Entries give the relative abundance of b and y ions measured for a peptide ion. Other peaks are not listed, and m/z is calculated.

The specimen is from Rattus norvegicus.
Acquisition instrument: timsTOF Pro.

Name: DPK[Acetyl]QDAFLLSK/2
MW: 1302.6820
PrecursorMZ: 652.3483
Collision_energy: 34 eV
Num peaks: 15
234.145 427 y2
347.229 473 y3
383.193 503 b3
460.313 701 y4
511.251 320 b4
607.381 625 y5
626.278 564 b5
678.419 473 y6
697.315 442 b6
793.445 389 y7
844.384 343 b7
921.504 999 y8
957.468 633 b8
1070.552 602 b9
1091.609 709 y9

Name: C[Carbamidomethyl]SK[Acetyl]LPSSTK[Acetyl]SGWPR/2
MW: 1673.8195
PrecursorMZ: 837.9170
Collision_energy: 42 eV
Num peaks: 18
272.172 220 y2
418.175 999 b3
458.251 276 y3
515.273 208 y4
531.260 773 b4
602.305 254 y5
628.312 195 b5
715.344 192 b6
772.410 199 y6
802.376 136 b7
873.458 251 y7
960.490 149 y8
1047.522 205 y9
1144.575 369 y10
1160.562 109 b10
1257.659 180 y11
1403.662 133 b12
1427.764 99 y12

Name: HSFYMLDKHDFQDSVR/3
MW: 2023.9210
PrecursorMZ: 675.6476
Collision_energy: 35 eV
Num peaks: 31
225.098 405 b2
268.119 221 b4++
361.219 112 y3
372.167 180 b3
476.246 225 y4
502.233 999 y8++
535.230 325 b4
566.281 546 y9++
580.271 622 b9++
604.305 470 y5
623.794 253 y10++
637.785 281 b10++
666.270 257 b5
680.336 257 y11++
711.319 441 b11++
745.856 197 y12++
751.373 381 y6
775.348 265 b12++
779.354 269 b6
827.388 373 y13++
832.862 313 b13++
866.400 574 y7
876.378 193 b14++
894.381 309 b7
900.922 702 y14++
925.912 381 b15++
944.438 269 y15++
1003.459 257 y8
1022.476 249 b8
1131.554 148 y9
1359.665 56 y11

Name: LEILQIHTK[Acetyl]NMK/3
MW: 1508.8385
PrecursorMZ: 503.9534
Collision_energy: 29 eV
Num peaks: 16
243.134 518 b2
392.196 487 y3
457.250 868 y7++
521.279 680 y8++
562.302 500 y4
577.821 705 y9++
597.361 375 b5
634.363 705 y10++
663.349 999 y5
698.884 524 y11++
800.408 562 y6
847.504 137 b7
913.492 381 y7
948.551 350 b8
1041.551 275 y8
1154.635 256 y9

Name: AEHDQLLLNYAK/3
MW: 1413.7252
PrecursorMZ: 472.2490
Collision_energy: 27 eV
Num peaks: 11
361.216 203 y6++
381.213 534 y3
453.173 613 b4
495.256 834 y4
517.767 251 b9++
581.231 424 b5
608.340 999 y5
694.315 672 b6
721.424 434 y6
807.400 382 b7
834.508 169 y7

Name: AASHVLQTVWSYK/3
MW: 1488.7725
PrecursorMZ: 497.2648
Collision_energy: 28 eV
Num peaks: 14
230.114 336 b3
310.176 761 y2
354.195 999 b7++
397.208 614 y3
404.719 802 b8++
466.241 410 b5
579.325 188 b6
583.287 459 y4
682.356 188 y5
707.383 246 b7
709.875 557 y12++
783.404 491 y6
808.431 188 b8
1024.546 180 y8

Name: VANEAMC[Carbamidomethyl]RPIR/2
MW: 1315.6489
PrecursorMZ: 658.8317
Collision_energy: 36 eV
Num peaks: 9
285.156 491 b3
385.256 590 y3
414.198 366 b4
485.235 999 b5
903.465 426 y7
932.408 120 b8
1142.545 464 b10
1146.551 147 y9
1217.588 273 y10

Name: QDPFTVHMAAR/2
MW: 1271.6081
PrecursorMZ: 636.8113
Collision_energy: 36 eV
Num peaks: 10
244.093 327 b2
448.234 387 y4
488.214 133 b4
585.293 423 y5
589.262 206 b5
684.361 293 y6
785.409 999 y7
932.477 96 y8
1029.530 245 y9
1144.557 127 y10

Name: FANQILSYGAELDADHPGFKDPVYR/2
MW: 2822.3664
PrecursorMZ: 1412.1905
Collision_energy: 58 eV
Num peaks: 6
534.303 958 y4
574.298 833 b5
649.330 999 y5
774.414 902 b7
1078.568 624 y9
1608.754 125 b15

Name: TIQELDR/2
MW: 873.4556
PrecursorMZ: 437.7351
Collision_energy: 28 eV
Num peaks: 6
290.146 85 y2
343.198 75 b3
403.230 54 y3
532.273 405 y4
660.331 999 y5
773.415 80 y6

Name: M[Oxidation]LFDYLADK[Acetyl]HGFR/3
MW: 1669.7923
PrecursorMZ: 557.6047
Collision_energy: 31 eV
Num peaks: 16
343.690 456 y5++
379.209 231 y3
408.195 64 b3
436.722 64 y7++
493.264 393 y8++
516.268 693 y4
574.796 525 y9++
632.309 427 y10++
686.285 347 b5
686.373 497 y5
705.844 797 y11++
762.386 318 y12++
799.370 208 b6
801.400 202 y6
872.437 999 y7
985.521 659 y8

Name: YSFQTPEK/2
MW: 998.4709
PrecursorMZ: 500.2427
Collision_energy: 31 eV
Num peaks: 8
251.103 788 b2
276.155 826 y2
373.208 519 y3
474.256 999 y4
602.314 442 y5
627.277 701 b5
749.383 538 y6
836.415 720 y7

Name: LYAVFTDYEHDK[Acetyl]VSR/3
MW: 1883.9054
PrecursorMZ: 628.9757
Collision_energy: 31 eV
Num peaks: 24
277.155 105 b2
348.192 330 b3
361.219 67 y3
392.209 57 y6++
447.260 147 b4
531.325 175 y4
538.262 149 y8++
594.329 54 b5
595.775 246 y9++
620.288 45 b10++
646.299 410 y10++
646.352 97 y5
695.376 36 b6
719.833 463 y11++
769.368 841 y12++
783.411 225 y6
804.886 999 y13++
810.403 80 b7
886.418 266 y14++
912.453 143 y7
1075.517 90 y8
1190.544 86 y9
1291.591 44 y10
1438.660 22 y11